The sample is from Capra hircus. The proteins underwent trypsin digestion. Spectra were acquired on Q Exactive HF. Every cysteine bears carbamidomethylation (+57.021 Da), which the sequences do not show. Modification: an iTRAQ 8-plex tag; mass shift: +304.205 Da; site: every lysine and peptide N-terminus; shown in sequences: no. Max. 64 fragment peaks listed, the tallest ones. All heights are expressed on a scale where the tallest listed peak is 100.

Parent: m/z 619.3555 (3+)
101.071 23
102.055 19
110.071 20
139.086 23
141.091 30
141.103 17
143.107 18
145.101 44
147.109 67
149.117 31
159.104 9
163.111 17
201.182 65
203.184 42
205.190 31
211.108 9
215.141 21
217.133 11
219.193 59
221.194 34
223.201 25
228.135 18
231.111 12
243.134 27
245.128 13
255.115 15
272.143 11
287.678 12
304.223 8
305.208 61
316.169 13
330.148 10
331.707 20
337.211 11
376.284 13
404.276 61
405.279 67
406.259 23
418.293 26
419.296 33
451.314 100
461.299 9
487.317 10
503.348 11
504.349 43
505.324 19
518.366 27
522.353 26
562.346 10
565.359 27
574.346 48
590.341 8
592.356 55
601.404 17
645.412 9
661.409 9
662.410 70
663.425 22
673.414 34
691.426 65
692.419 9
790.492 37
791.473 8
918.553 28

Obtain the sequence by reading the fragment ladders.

At charge 3+, a precursor m/z of 619.3555 gives a neutral mass of 1855.045 Da.

Start at 19.018 (water plus a proton) and follow the y series from the C-terminus:
y1 451.314: +432.296 = K(+304.21)
y2 565.359: +114.045 = N
y3 662.410: +97.051 = P
Whole peptide (MH+) minus the last y ion: 1193.64 = a gap, not read here

b ladder, read from the N-terminal end, beginning with a proton (1.007):
b1 406.259: +405.252 = T with the terminal +304.21
b2 505.324: +99.065 = V
b3 592.356: +87.032 = S
b4 691.426: +99.070 = V
b5 790.492: +99.066 = V
b6 918.553: +128.061 = Q

Between the cleavages of b 918.553 and y 662.410, by the precursor mass: 276.10 = perhaps E + F, or E + M(+15.99) (order unknown)

Sequence with mass gaps: TVSVVQ{276.10}PNK.

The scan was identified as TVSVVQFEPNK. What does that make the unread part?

276.10 = FE (calculated 276.111)
Its calculated mass is 1855.066 Da, and the precursor gives 1855.045.

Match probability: 90%
Peak labels: imm(Q) 101.071, imm(E) 102.055, y3 2+ 331.707, b1 406.259, y1 451.314, b2-H2O 487.317, b2 505.324, y2 565.359, b3-H2O 574.346, b3 592.356, y3 662.410, b4-H2O 673.414, b4 691.426, b5 790.492, b6 918.553